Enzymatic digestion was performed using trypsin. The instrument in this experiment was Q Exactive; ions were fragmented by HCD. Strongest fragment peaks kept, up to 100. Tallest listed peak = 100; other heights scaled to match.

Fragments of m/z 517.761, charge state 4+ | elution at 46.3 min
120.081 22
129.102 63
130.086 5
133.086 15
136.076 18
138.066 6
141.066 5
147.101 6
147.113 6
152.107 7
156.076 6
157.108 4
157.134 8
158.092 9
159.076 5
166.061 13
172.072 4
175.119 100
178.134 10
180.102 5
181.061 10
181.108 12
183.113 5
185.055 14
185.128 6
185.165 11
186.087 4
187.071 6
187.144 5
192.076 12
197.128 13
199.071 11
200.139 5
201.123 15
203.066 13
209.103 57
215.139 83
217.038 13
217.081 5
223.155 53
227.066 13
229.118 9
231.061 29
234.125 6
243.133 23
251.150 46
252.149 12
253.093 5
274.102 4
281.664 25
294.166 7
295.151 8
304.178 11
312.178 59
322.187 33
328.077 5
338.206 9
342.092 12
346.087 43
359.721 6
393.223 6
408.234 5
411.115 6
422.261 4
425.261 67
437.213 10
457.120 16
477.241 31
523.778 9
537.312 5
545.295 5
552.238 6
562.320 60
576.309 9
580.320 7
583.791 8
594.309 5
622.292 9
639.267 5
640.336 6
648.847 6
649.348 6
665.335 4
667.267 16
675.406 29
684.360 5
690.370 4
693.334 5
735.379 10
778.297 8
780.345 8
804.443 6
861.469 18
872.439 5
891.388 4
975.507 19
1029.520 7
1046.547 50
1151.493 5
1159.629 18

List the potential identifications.
LEDDDIAHIANGELHIHR
Assignment confidence: near certain, 99%

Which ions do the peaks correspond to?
{"157.11": "y1-H2O", "157.13": "internal IA-CO", "158.09": "y1-NH3", "159.08": "internal GE-CO", "172.07": "internal NG", "175.12": "y1", "181.11": "internal AH-CO", "185.13": "internal IA", "186.09": "internal AN", "187.07": "internal GE", "201.12": "internal DI-CO", "203.07": "internal DD-CO", "209.10": "internal AH", "215.14": "a2", "223.16": "internal HI-CO", "229.12": "internal DI", "231.06": "internal DD", "243.13": "b2", "251.15": "internal HI", "281.66": "y4 2+", "294.17": "y2-H2O", "295.15": "y2-NH3", "312.18": "y2", "322.19": "internal IAH", "338.21": "y5 2+", "346.09": "internal DDD", "393.22": "internal AHIA", "408.23": "y3-NH3", "425.26": "y3", "437.21": "internal DIAH", "523.78": "y9 2+", "545.30": "y4-NH3", "562.32": "y4", "580.32": "y10 2+", "640.34": "y11-NH3 2+", "648.85": "y11 2+", "649.35": "y11 2+ M+1", "675.41": "y5", "684.36": "y12 2+", "804.44": "y6", "861.47": "y7", "891.39": "b8-H2O", "975.51": "y8", "1029.52": "y9-NH3", "1046.55": "y9", "1159.63": "y10"}

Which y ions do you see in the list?
y1, y2, y3, y4, y5, y6, y7, y8, y9, y10, y11 and y12.

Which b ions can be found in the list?
b2.